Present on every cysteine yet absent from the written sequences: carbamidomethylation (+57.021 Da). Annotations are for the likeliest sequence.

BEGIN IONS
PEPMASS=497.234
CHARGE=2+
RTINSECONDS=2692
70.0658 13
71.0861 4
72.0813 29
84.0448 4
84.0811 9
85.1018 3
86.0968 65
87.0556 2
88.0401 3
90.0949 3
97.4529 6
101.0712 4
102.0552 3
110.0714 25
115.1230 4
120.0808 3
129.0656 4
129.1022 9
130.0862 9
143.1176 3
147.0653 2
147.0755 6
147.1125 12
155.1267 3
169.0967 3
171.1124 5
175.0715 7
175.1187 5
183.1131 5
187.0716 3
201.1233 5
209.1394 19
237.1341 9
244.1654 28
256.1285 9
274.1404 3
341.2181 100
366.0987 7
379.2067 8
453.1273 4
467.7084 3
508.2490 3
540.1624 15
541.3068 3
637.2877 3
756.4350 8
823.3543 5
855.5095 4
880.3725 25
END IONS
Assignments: 84.04 is imm. E-H2O, 86.10 is imm. L/I, 102.06 is imm. E, 120.08 is imm. F, 143.12 is a2, 171.11 is b2, 175.12 is y1, 379.21 is y3, 508.25 is y4, 637.29 is y5, 823.35 is y7, 880.37 is y8
Best candidate: LGGEEEGFR
Estimated confidence: 99%
Elemental formula: C42H64N12O16; Intensity explained: 26%; Cleavages seen: 6 of 8; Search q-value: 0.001

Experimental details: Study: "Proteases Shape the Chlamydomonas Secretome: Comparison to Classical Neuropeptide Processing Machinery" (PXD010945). This sample is of Chlamydomonas reinhardtii origin. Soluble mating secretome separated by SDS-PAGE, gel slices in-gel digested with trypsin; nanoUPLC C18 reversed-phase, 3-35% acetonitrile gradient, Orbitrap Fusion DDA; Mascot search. Recorded for this sample: material: soluble secretome of mating gametes; extract: SDS-PAGE gel slice, tryptic digest. Peptides were produced with trypsin as the protease. Instrument of acquisition: Orbitrap Fusion.